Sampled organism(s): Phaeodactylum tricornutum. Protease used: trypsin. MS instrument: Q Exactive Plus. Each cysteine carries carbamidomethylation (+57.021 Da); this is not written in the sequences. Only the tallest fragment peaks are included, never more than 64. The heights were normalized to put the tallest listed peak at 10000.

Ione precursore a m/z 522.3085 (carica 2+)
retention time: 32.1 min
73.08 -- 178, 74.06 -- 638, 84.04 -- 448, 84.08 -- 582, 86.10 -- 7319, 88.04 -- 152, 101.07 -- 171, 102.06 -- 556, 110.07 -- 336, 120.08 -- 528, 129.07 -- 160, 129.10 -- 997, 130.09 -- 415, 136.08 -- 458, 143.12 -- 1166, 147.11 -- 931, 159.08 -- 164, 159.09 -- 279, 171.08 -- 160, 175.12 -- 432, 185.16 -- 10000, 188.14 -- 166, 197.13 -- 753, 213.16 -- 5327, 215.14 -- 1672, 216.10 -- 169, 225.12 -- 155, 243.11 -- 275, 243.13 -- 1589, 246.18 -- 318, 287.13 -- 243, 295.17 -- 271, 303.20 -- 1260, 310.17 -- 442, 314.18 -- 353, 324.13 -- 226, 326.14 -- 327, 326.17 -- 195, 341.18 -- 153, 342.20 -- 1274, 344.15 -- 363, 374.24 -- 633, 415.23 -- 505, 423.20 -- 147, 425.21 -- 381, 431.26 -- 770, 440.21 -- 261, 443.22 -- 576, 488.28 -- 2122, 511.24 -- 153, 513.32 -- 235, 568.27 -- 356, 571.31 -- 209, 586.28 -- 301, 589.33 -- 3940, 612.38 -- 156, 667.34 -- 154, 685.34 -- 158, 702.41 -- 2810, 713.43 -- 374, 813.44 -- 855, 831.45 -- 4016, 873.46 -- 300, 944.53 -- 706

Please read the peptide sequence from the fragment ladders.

Precursor m/z = 522.3085, charge = 2+, neutral mass = 1042.602 Da.

y series (read from the C-terminus; start 19.018, water plus a proton):
y1 147.11: +128.09 = K
y2 246.18: +99.07 = V
y3 303.20: +57.02 = G
y4 374.24: +71.04 = A
y5 431.26: +57.02 = G
y6 488.28: +57.02 = G
y7 589.33: +101.05 = T
y8 702.41: +113.08 = L/I
y9 831.45: +129.04 = E
y10 944.53: +113.08 = L/I
Beyond the last y ion, up to the whole peptide (MH+): 99.08 = V

Beginning at a proton (1.007), read the b ions from the N-terminus:
b2 213.16: +212.15 = a gap (could be L/I + V, in either order)
b3 342.20: +129.04 = E

The peptide VLEITGGAGVK is the match, with a theoretical mass of 1042.602 Da. Telling L from I takes more than these masses.

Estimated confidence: 99%
Marked peaks:
147.11	y1
246.18	y2
303.20	y3
374.24	y4
431.26	y5
488.28	y6
589.33	y7
295.17	y7++
702.41	y8
831.45	y9
944.53	y10
213.16	b2
342.20	b3
129.10	y1-H2O
130.09	y1-NH3
571.31	y7-H2O
813.44	y9-H2O
185.16	a2
101.07	internal-GA-CO
129.07	internal-GA
159.08	internal-TG
197.13	internal-IT-H2O
215.14	internal-IT
216.10	internal-TGG
225.12	internal-LE-H2O
243.11	internal-GGAG
243.13	internal-LE
287.13	internal-TGGA
74.06	T immonium
84.04	E-H2O immonium
84.08	K-NH3 immonium
86.10	L/I immonium
102.06	E immonium